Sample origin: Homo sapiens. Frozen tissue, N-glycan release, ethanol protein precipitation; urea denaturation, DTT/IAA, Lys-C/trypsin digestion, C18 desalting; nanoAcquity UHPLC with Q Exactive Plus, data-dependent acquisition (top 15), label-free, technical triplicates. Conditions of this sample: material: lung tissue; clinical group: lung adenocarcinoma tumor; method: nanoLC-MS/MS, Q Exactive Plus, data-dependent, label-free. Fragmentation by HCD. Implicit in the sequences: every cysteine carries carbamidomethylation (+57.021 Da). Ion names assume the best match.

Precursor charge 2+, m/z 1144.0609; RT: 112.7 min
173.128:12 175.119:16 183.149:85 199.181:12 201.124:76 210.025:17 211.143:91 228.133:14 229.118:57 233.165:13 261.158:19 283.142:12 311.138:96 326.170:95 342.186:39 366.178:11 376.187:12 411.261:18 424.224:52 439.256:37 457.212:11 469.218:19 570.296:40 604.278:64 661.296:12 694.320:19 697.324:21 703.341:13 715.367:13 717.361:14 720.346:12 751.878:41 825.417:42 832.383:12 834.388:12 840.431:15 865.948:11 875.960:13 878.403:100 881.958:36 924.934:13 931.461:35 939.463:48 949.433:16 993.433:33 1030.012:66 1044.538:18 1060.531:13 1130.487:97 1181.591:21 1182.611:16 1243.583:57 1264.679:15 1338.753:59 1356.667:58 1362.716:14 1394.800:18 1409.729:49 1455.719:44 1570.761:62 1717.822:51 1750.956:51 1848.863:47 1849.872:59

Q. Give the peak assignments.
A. y5 = 694.320, y7 = 878.403, y8 = 993.433, y9 = 1130.487, y10 = 1243.583, y11 = 1356.667, y12 = 1455.719, y13 = 1570.761, y14 = 1717.822, y15 = 1848.863, y15(2+) = 924.934, y17(2+) = 1030.012, b2 = 229.118, b3 = 326.170, b4 = 439.256, b5 = 570.296, b6 = 717.361, b7 = 832.383, b8 = 931.461, b9 = 1044.538, b12 = 1409.729, b16(2+) = 939.463, a2 = 201.124, a4 = 411.261, internal LP-CO = 183.149, internal LP = 211.143, internal FL-CO = 233.165, internal FL = 261.158, internal PIM = 342.186, internal IHD = 366.178, internal FLN[Deamidated] = 376.187, internal PSHF = 469.218, internal PIMFD = 604.278, y15 isotope = 1849.872

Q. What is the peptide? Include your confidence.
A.
- DLPIMFDVLIHDPSHFLN[Deamidated]Y, 99%

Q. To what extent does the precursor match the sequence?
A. The calculated value is m/z 1144.0588, and the resulting error is +1.8 ppm.

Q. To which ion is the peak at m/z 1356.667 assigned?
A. Peak m/z 1356.667 -> y11: the last 11 residues (LIHDPSHFLNY), charge 1+.